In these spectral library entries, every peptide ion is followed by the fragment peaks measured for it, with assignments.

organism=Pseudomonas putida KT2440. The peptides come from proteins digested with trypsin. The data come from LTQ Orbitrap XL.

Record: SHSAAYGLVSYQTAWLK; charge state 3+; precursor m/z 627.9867
mz=996.515 int=747 y_8
mz=909.477 int=196 y_7
mz=897.561 int=107
mz=821.428 int=97
mz=787.372 int=999 b_8
mz=769.362 int=47 b_8-H2O
mz=759.376 int=164 a_8
mz=746.416 int=322 y_6
mz=674.288 int=921 b_7
mz=618.359 int=323 y_5
mz=517.315 int=49 y_4
mz=459.741 int=190
mz=454.199 int=101 b_5
mz=446.279 int=202 y_3
mz=382.176 int=114
mz=366.130 int=115
mz=364.163 int=265
mz=260.196 int=58 y_2
mz=225.098 int=163 b_2
mz=223.107 int=608
mz=175.119 int=53
mz=159.091 int=48 imm(W)
mz=147.113 int=200 y_1
mz=136.076 int=710 imm(Y)
Assignment confidence: 99%

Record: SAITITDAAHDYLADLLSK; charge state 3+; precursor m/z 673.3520
mz=1287.605 int=112
mz=1174.601 int=178 y_10
mz=1037.546 int=167 y_9
mz=930.493 int=50 y_17²⁺
mz=873.949 int=999 y_16²⁺
mz=823.419 int=492 y_15²⁺
mz=766.883 int=836 y_14²⁺
mz=716.358 int=129 y_13²⁺
mz=675.353 int=52
mz=657.390 int=238
mz=587.807 int=51 y_10²⁺
mz=460.313 int=121 y_4
mz=386.238 int=209
mz=373.207 int=177 b_4
mz=355.196 int=290 b_4-H2O
mz=347.228 int=50 y_3
mz=272.160 int=288 b_3
mz=249.159 int=119
mz=234.144 int=503 y_2
mz=215.139 int=382 internal-IT
mz=207.112 int=137
mz=187.144 int=529 internal-IT-CO
mz=159.077 int=390 b_2
Assignment confidence: 99%

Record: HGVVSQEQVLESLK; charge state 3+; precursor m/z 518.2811
mz=850.425 int=211
mz=775.433 int=91
mz=737.357 int=96 b_7
mz=708.368 int=93
mz=688.420 int=566 y_6
mz=608.311 int=413 b_6
mz=589.353 int=982 y_5
mz=501.240 int=300
mz=480.256 int=100 b_5
mz=476.274 int=217 y_4
mz=462.244 int=197 b_5-H2O
mz=393.224 int=999 b_4
mz=347.225 int=203 y_3
mz=299.060 int=385
mz=294.156 int=405 b_3
mz=251.151 int=88
mz=185.128 int=192
mz=175.118 int=537
mz=169.097 int=607
mz=157.134 int=357
mz=147.112 int=630 y_1
mz=141.102 int=381
mz=136.075 int=499
mz=130.086 int=181 y_1-NH3
mz=129.102 int=805 y_1-H2O
mz=120.081 int=656
mz=110.071 int=655 imm(H)
Assignment confidence: 99%